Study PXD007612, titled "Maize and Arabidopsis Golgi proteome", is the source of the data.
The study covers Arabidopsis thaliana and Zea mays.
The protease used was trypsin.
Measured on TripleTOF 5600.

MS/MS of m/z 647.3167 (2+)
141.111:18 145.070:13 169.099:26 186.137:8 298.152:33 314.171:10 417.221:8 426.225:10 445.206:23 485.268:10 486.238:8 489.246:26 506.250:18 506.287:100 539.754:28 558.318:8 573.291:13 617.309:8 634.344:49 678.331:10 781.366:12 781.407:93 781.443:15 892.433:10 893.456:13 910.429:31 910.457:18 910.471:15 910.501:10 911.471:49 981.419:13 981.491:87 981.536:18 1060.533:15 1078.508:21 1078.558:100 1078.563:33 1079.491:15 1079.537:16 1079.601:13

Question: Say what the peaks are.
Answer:
506.29,y4
634.34,y5 +Q
781.41,y6 +F
910.43,y7 +E
981.49,y8 +A
1078.51,y9 +P
539.75,y9++
489.25,y4-NH3
617.31,y5-NH3
892.43,y7-H2O
893.46,y7-NH3
1060.53,y9-H2O
169.10,AP internal
445.21,PAEF internal

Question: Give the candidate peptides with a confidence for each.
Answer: SGAPAEFQPSFR (confidence 99%)

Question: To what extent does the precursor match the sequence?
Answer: By calculation the m/z is 647.3148, which means an error of +3.0 ppm.